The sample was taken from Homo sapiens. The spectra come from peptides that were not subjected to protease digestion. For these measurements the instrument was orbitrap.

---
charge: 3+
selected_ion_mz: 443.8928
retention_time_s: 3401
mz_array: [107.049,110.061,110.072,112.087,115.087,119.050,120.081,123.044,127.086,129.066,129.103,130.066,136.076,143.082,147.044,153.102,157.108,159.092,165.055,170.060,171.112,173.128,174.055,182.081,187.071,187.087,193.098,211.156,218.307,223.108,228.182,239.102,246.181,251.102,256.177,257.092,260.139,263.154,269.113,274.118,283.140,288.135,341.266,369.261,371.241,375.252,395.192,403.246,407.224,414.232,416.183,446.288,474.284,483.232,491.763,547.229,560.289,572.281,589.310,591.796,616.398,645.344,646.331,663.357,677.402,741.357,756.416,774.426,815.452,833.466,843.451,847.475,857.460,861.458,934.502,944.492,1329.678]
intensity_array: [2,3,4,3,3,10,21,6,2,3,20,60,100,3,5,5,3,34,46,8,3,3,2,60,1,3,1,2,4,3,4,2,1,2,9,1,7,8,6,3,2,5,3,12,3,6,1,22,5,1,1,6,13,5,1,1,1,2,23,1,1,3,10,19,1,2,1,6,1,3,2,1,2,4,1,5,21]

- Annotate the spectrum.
  y1 +Y 182.081; y2 +S 269.113; y6 741.357; b2 +RV 256.177; b3 +F 403.246; b4 +A 474.284; b5 +D 589.310; b6 +G 646.331; b7 +K 774.426; y2-H2O 251.102; b2-NH3++ 120.081; b5-NH3 572.281; b7-H2O 756.416; b8-H2O 857.460; a2 228.182; a3 375.252; a4 446.288; int AD 187.071; int TW-CO 260.139; int WS 274.118; int TW 288.135; imm(R-NH3) 112.087; imm(Y) 136.076; imm(W) 159.092

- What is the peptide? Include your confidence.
  RVFADGKTWSY [0.99]

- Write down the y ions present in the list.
  y1, y2 and y6.

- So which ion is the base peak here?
  Ion: imm(Y). m/z: 136.076. Corresponds to the immonium ion of tyrosine.